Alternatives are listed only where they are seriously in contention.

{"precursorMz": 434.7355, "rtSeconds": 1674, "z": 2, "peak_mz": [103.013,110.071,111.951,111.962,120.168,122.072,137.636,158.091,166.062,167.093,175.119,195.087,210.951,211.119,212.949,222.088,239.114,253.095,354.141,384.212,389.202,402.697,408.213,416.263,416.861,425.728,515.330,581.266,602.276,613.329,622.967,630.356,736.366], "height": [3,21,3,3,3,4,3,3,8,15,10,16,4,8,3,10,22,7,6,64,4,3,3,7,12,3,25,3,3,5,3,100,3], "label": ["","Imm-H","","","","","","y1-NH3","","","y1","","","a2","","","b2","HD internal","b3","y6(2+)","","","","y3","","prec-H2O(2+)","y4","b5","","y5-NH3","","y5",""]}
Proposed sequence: THDVQIR
Estimated confidence: 0.99
Not ruled out: nothing close
Calculated monoisotopic mass: 867.4563 Da; Measured neutral mass: 867.456 Da; Stretches of unproven order: none

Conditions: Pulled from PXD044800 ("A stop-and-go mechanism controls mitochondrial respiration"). In terms of species, the sample is from Saccharomyces cerevisiae. Conditions of this sample: material: mitochondria. Peptides were produced with trypsin as the protease. Analysis was carried out on Orbitrap Exploris 480.